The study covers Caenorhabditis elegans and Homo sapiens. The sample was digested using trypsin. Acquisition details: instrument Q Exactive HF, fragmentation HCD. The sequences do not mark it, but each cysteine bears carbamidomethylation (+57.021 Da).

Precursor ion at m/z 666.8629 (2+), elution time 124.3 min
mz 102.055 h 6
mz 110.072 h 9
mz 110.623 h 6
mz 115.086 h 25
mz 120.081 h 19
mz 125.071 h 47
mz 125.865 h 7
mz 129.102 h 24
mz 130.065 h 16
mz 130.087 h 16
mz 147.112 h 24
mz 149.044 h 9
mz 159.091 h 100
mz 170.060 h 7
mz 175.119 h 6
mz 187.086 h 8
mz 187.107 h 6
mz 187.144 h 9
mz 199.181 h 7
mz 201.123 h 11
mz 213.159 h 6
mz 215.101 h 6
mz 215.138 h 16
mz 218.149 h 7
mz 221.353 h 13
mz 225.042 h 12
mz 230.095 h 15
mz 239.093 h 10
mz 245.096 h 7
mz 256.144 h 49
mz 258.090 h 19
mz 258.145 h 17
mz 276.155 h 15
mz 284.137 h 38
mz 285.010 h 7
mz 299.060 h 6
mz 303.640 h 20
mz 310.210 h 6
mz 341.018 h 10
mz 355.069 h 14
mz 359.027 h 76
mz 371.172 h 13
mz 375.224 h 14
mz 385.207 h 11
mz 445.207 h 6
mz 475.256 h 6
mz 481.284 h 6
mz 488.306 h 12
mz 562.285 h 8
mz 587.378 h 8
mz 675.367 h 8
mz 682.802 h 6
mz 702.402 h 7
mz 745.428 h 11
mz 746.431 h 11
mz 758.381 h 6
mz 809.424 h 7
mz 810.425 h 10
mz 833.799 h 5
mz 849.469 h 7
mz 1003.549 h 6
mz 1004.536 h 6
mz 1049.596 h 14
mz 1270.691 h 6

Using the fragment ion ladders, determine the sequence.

The precursor at m/z 666.8629 with charge 2+ has a neutral mass of 1331.711 Da.

In the y series, reading runs from the C-terminus and begins at water plus a proton (19.018):
y1 147.112: +128.094 = K
y2 276.155: +129.043 = E
y3 375.224: +99.069 = V
y4 488.306: +113.082 = L/I
y5 587.378: +99.072 = V
y6 702.402: +115.024 = D
y7 849.469: +147.067 = F
y9 1049.596: +200.127 = maybe L/I + S, or T + V; order not shown
Last y ion to whole peptide (MH+): 283.12 = maybe P + W; order not shown

b series, read from the N-terminus, starting from a proton (1.007):
b2 284.137: +283.130 = maybe P + W; order not shown
b3 371.172: +87.035 = S

Joining the ladders at b 371.172 and y 849.469: 113.08 = L/I

Partial sequence: {283.130}SLFDVLVEK. Leu and Ile weigh the same, so both are written L.

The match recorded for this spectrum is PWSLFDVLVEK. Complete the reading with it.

283.130 Da is PW, whose residues add up to 283.132.
Calculated mass 1331.713 Da; observed 1331.711 Da.

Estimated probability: 0.99
Labelled peaks: 159.091 [immonium W], 256.144 [a2], 284.137 [b2], 147.112 [y1], 129.102 [y1-H2O], 120.081 [immonium F], 258.145 [y2-H2O], 130.087 [y1-NH3], 276.155 [y2], 375.224 [y3], 1049.596 [y9], 371.172 [b3], 488.306 [y4], 587.378 [y5], 849.469 [y7], 702.402 [y6], 475.256 [int. LFDV], 102.055 [immonium E]